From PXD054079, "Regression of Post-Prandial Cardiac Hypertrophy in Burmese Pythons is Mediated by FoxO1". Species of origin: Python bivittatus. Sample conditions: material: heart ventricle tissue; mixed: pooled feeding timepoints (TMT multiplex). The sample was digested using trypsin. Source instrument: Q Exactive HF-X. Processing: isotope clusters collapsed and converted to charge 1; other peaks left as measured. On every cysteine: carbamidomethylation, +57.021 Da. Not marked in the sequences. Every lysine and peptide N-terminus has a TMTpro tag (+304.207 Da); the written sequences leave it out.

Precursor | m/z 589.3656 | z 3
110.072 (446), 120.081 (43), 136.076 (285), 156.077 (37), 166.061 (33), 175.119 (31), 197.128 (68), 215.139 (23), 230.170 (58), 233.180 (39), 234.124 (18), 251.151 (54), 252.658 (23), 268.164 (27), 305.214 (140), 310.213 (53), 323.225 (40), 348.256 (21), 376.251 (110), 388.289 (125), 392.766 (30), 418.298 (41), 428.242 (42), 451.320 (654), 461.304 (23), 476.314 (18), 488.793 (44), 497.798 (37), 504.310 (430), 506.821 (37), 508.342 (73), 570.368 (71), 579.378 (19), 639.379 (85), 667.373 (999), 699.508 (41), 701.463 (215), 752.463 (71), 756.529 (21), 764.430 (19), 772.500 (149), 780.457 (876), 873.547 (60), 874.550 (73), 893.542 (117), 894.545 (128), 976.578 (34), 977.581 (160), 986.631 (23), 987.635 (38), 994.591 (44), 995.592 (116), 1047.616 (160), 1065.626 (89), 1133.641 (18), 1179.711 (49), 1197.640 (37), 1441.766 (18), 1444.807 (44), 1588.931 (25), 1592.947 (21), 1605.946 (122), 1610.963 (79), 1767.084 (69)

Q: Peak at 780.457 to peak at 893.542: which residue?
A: Here the gap is 113.085, a match for leucine or isoleucine (L/I) with its residue mass of 113.084.

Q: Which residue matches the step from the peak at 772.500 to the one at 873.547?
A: The spacing comes out at 101.047. That corresponds to threonine (T), residue mass 101.048.

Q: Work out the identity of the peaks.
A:
ion	m/z
Imm-H	110.072
Imm-Y	136.076
int(LT-H2O)	197.128
int(LT)	215.139
int(IH)	251.151
whole tag	305.214
a1	348.256
b1	376.251
y1	451.320
a2	476.314
b2	504.310
y2-H2O	570.368
a3	639.379
b3	667.373
y3	701.463
a4	752.463
y4	772.500
b4	780.457
y5	873.547
b5	893.542
b5 13C	894.545
b6-H2O	976.578
y6	986.631
b6	994.591
b7-H2O	1047.616
b7	1065.626

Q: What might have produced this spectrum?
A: AQYLLTAIHK [confident]

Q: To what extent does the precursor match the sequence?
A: Error +0.1 ppm vs. calculated m/z 589.3655.

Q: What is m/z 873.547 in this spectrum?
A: Ion: y5. m/z: 873.547. Corresponds to the last 5 residues (TAIHK), charge 1+.

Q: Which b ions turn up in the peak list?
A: b1, b2, b3, b4, b5, b6 and b7.

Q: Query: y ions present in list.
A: y1, y3, y4, y5 and y6.